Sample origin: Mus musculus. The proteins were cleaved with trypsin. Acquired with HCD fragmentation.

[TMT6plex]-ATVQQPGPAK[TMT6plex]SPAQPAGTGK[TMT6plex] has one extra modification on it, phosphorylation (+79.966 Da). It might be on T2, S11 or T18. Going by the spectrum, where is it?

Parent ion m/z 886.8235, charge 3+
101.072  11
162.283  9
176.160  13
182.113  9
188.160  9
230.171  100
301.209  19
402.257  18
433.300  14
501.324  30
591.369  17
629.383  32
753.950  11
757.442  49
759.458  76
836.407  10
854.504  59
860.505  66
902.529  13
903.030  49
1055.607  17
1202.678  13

The ions y4 at 591.369, y6 at 759.458 and y9 at 1055.607 fit S11 and not T18. Agreement with b3 at 501.324, b4 at 629.383 and b5 at 757.442 is found for S11 but not for T2. The modification is located at S11, i.e. [TMT6plex]-ATVQQPGPAK[TMT6plex]S[Phospho]PAQPAGTGK[TMT6plex].

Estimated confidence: very strong
Assigned peaks: 101.072 (Imm-Q), 230.171 (cleaved tag), 301.209 (b1), 402.257 (b2), 433.300 (y2), 501.324 (b3), 591.369 (y4), 629.383 (b4), 757.442 (b5), 759.458 (y6), 854.504 (b6), 902.529 (y15-H3PO4^2), 1055.607 (y9)